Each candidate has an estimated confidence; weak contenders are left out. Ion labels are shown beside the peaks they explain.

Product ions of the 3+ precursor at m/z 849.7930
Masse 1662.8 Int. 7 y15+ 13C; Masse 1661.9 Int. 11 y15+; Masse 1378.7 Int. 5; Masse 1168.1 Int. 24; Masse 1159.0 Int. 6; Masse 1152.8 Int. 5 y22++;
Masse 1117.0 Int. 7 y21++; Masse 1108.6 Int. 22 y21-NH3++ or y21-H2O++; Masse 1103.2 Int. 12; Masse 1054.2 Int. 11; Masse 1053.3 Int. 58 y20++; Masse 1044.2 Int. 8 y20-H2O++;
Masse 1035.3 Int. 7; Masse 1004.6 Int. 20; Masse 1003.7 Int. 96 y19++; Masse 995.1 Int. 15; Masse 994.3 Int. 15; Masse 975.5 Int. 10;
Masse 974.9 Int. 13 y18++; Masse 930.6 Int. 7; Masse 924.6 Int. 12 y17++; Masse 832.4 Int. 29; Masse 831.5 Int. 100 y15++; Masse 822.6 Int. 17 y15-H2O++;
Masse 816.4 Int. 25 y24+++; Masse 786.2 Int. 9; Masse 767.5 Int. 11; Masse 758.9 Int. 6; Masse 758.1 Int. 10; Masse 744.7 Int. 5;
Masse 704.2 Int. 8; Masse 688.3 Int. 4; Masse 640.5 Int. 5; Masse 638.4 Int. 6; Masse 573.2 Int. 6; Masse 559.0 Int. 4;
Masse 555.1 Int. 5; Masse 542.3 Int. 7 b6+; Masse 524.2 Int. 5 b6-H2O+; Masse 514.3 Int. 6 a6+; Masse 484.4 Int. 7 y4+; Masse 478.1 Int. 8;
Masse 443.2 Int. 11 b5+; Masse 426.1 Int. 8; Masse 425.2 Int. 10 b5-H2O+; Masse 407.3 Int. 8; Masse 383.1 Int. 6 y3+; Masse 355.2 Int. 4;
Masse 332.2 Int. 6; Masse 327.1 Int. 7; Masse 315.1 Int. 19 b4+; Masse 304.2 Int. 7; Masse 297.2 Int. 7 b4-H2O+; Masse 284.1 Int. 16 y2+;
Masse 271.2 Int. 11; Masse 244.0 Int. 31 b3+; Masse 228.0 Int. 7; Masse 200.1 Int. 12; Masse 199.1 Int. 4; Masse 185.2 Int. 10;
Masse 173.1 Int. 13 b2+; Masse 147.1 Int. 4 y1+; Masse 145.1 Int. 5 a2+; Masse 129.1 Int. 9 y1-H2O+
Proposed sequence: TAAAQVGTSVPGSNTQNRPIITVHK
Estimated probability: 0.99
Elemental formula: C108H183N35O36
Calculated monoisotopic mass: 2546.3565 Da
Precursor error: +0.3 ppm
Matched intensity: 62%
Cleavages seen: 13 of 24
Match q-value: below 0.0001
Order not fixed by the main ion series: S9-V10, P11-I21

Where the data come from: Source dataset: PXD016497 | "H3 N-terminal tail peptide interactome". The sample under study is from Xenopus laevis. Conditions of this sample: material: egg extract; extract: biotinylated H3.3 N-terminal tail peptide pull-down, streptavidin beads. Enzyme: trypsin. Run on Orbitrap Fusion, fragmented with HCD. Fragment masses are of low resolution, good to about 0.5 m/z.